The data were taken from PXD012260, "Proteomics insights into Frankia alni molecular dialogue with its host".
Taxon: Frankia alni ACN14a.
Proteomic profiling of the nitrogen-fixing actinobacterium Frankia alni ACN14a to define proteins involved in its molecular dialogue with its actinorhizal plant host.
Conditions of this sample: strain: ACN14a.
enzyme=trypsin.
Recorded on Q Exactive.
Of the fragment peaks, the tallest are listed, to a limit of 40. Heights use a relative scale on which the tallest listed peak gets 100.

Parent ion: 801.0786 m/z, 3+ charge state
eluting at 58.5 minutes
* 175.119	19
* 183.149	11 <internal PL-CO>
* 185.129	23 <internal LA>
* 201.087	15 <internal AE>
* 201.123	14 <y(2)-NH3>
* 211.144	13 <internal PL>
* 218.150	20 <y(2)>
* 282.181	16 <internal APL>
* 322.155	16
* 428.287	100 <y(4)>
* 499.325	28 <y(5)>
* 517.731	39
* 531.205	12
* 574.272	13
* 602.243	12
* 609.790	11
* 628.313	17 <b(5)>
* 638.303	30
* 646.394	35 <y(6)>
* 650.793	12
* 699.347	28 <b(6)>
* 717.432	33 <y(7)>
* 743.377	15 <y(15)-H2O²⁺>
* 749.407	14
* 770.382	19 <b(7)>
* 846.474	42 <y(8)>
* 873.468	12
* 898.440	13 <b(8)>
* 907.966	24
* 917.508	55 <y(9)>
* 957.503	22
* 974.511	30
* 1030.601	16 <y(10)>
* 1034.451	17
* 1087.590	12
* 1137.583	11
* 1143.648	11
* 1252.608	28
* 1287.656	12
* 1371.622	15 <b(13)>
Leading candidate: WAQELAAQTDDAALAEAFAPLAK
Est. probability: 0.90
Modified residues: none; Monoisotopic mass: 2400.1961 Da; Mass error: +7.4 ppm; Share of listed intensity explained: 60%; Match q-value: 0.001; From protein: Isocitrate dehydrogenase [NADP] (icd, Q0RKL6); Residues: 665-687; Residues the ladder does not order: W1-L5, T9-A13, P20-L21, A22-K23